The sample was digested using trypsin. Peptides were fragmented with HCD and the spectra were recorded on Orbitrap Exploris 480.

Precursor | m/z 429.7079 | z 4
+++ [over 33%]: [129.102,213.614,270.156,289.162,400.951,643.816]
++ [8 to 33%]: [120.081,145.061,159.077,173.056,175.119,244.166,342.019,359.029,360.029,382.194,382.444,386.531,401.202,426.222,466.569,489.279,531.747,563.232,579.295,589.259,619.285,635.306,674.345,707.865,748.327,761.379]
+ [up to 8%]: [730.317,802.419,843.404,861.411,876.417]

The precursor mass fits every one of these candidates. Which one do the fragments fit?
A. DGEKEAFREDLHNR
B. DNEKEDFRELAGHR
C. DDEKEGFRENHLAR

The answer is A.

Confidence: 99%
Fragment assignments: F immonium at 120.081 | a2 at 145.061 | b2 at 173.056 | y1 at 175.119 | y3++ at 213.614 | y4++ at 270.156 | y2 at 289.162 | y9+++ at 386.531 | y13++++ at 400.951 | y13++++ iso1 at 401.202 | y3 at 426.222 | b9++ at 531.747 | y9++ at 579.295 | b10++ at 589.259 | y10-NH3++ at 635.306 | y10++ at 643.816 | y11++ at 707.865